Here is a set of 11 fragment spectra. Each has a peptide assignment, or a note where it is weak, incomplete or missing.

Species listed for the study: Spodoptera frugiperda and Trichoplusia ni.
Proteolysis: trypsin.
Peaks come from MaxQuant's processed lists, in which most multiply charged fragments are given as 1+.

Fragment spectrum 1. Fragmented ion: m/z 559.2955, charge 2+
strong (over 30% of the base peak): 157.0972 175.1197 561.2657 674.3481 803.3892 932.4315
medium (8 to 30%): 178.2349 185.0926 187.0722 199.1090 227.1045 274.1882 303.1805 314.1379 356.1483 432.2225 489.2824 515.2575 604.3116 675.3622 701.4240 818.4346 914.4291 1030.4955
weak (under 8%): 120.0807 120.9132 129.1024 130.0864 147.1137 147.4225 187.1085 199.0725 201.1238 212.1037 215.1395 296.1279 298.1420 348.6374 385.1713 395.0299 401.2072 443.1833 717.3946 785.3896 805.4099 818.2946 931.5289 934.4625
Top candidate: GELTIDGTVGR (confidence 0.95)
Formula: C46H80N14O18
Share of listed intensity explained: 18%
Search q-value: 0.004
Observed mass: 1116.576 Da
What each peak is: 175.1197: y(1), 187.0722: b(2), 401.2072: b(4), 489.2824: y(5), 604.3116: y(6), 717.3946: y(7), 818.4346: y(8), 931.5289: y(9)

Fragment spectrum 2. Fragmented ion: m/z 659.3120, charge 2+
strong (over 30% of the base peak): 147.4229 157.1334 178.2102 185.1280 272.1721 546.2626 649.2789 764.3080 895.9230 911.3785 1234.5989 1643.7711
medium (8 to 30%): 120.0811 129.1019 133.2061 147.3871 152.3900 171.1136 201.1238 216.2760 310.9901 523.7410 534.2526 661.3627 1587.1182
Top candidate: not identified
Observed mass: 1316.609 Da

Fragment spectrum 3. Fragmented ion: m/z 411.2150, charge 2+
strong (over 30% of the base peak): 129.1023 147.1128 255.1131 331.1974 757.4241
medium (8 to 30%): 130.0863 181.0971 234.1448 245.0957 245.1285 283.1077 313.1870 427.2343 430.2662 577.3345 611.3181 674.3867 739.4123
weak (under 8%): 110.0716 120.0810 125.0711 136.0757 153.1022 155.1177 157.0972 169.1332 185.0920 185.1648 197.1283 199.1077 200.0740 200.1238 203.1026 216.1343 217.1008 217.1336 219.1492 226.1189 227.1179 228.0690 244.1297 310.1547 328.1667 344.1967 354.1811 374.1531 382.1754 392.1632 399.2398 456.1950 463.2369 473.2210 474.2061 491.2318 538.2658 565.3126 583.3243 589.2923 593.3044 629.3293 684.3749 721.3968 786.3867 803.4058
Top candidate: M(ox)PFVPSK (confidence 0.95)
Formula: C38H60N8O10S
Share of listed intensity explained: 66%
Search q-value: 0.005
Observed mass: 820.415 Da
What each peak is: 120.0810: imm F, 129.1023: y(1)-H2O, 130.0863: y(1)-NH3, 147.1128: y(1), 157.0972: internal PS-CO, 169.1332: internal VP-CO, 181.0971: b(2)-CH4SO, 185.0920: internal PS, 197.1283: internal VP, 216.1343: y(2)-H2O, 217.1008: a(2), 217.1336: internal PF-CO, 234.1448: y(2), 245.0957: b(2), 245.1285: internal PF, 313.1870: y(3)-H2O, 328.1667: b(3)-CH4SO, 331.1974: y(3), 344.1967: internal PFV, 374.1531: b(3)-H2O, 392.1632: b(3), 427.2343: b(4)-CH4SO, 430.2662: y(4), 463.2369: a(4), 473.2210: b(4)-H2O, 491.2318: b(4), 577.3345: y(5), 611.3181: b(6)-CH4SO, 674.3867: y(6)

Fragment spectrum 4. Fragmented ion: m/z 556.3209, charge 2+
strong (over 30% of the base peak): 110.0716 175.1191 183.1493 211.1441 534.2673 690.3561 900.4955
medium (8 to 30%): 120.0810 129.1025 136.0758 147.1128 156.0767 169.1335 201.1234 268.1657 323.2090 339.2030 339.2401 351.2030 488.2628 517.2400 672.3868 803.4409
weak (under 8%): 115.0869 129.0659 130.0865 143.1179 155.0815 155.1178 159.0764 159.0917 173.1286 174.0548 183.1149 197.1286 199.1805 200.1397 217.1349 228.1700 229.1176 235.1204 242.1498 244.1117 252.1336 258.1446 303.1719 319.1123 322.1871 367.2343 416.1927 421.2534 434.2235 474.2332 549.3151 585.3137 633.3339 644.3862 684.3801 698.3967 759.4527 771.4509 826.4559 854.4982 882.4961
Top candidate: not identified
Observed mass: 1110.627 Da

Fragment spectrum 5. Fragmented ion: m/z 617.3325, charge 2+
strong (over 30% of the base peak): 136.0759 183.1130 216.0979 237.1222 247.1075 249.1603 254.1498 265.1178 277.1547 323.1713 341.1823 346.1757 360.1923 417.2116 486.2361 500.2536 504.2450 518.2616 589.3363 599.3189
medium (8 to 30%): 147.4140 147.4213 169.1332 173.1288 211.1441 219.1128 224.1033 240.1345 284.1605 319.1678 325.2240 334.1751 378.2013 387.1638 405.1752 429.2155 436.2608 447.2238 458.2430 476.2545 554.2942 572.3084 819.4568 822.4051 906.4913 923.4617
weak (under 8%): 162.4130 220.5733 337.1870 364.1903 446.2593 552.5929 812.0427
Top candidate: NTRGVTSALPAF (confidence 0.45)
Observed mass: 1232.650 Da
What each peak is: 216.0979: b(2), 219.1128: y(2)-H2O, 237.1222: y(2), 334.1751: y(3), 429.2155: b(4)

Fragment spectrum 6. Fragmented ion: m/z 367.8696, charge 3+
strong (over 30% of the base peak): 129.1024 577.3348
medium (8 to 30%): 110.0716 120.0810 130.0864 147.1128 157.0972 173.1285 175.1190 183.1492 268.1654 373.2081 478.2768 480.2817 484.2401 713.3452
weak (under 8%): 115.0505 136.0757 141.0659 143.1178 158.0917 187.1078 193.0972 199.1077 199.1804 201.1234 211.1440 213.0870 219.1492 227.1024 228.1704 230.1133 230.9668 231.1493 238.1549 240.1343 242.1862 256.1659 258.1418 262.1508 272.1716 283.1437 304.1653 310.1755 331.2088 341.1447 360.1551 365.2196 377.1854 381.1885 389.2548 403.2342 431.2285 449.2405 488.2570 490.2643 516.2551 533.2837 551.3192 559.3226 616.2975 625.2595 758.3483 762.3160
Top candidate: IKFPDQPEK (confidence 0.75)
Observed mass: 1100.587 Da
What each peak is: 120.0810: imm F, 129.1024: y(1)-H2O, 130.0864: y(1)-NH3, 147.1128: y(1), 187.1078: y(3)++, 242.1862: b(2), 258.1418: y(2)-H2O, 341.1447: internal PDQ, 360.1551: internal FPD, 373.2081: y(3), 389.2548: b(3), 484.2401: y(4)-NH3, 616.2975: y(5), 713.3452: y(6)

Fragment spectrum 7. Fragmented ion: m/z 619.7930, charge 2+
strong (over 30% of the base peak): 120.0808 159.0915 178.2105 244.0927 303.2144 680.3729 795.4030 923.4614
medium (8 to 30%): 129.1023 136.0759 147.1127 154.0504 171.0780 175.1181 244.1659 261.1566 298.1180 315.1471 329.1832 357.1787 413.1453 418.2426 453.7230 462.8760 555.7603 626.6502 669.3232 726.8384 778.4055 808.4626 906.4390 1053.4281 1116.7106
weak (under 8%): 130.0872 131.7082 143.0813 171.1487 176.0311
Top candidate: no confident match
Observed mass: 1237.571 Da

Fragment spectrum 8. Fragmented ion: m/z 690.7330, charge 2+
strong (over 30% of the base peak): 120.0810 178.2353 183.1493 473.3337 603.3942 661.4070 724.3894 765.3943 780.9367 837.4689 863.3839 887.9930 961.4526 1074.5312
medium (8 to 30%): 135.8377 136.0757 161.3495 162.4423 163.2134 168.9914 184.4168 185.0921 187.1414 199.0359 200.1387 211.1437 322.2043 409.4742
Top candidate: unknown
Observed mass: 1379.451 Da

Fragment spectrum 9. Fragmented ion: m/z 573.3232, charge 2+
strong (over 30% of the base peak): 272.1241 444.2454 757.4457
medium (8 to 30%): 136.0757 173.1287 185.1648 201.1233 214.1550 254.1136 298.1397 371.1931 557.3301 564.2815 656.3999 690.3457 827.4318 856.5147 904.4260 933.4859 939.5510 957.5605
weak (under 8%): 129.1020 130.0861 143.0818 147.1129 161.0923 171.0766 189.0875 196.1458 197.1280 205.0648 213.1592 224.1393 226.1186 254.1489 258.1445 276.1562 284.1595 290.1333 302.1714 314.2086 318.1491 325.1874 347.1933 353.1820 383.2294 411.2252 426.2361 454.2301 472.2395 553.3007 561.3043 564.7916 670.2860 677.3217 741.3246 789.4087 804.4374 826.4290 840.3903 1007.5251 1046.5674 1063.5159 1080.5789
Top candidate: STTVTVIPAEK (confidence 0.99)
Formula: C50H88N12O18
Share of listed intensity explained: 67%
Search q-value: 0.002
Observed mass: 1144.632 Da
What each peak is: 129.1020: y(1)-H2O, 130.0861: y(1)-NH3, 147.1129: y(1), 161.0923: a(2), 171.0766: b(2)-H2O, 173.1287: internal TV-CO, 185.1648: internal VI-CO, 189.0875: b(2), 201.1233: internal TV, 213.1592: internal VI, 258.1445: y(2)-H2O, 272.1241: b(3)-H2O, 276.1562: y(2), 284.1595: internal TTV-H2O, 290.1333: b(3), 298.1397: internal PAE, 302.1714: internal TTV, 314.2086: internal TVI, 347.1933: y(3), 371.1931: b(4)-H2O, 411.2252: internal IPAE, 426.2361: y(4)-H2O, 444.2454: y(4), 472.2395: b(5)-H2O, 557.3301: y(5), 656.3999: y(6), 757.4457: y(7), 856.5147: y(8), 939.5510: y(9)-H2O, 957.5605: y(9)

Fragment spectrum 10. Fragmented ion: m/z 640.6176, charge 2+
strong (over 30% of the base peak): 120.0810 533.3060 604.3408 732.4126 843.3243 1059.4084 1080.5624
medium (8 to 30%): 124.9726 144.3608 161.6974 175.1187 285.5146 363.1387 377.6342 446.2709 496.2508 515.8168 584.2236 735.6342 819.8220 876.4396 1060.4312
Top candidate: none found
Observed mass: 1279.221 Da

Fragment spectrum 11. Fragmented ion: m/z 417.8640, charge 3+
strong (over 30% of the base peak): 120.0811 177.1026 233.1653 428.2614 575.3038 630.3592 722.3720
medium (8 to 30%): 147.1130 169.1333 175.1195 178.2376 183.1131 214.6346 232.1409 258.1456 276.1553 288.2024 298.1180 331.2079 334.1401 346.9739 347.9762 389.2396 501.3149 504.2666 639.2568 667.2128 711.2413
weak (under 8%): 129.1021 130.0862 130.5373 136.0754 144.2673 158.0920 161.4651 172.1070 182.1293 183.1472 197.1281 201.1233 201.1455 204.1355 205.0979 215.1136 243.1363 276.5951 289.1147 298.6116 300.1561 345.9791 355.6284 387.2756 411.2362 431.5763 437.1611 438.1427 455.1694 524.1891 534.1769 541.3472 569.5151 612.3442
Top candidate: no reliable match
Observed mass: 1250.570 Da